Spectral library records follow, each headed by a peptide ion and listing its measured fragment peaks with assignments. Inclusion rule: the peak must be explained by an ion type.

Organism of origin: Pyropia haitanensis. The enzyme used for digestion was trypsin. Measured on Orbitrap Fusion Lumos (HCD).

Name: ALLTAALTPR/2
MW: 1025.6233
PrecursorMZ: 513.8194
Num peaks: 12
157.107 8 y1-H2O
157.133 77 a2
175.119 20 y1
185.128 62 b2
272.176 7 y2
298.212 10 b3
373.217 10 y3
486.303 24 y4
557.341 49 y5
628.379 77 y6
729.429 100 y7
842.516 54 y8
Match confidence: confident

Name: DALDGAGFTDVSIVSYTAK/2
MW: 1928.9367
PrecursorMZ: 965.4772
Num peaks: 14
159.075 18 a2
187.070 47 b2
244.092 19 internal-DGA
286.141 17 internal-LDG
319.200 37 y3
482.262 24 y4
569.299 65 y5
668.366 63 y6
868.480 59 y8
967.547 36 y9
1082.567 45 y10
1183.629 100 y11
1330.709 35 y12
1387.718 83 y13
Match confidence: confident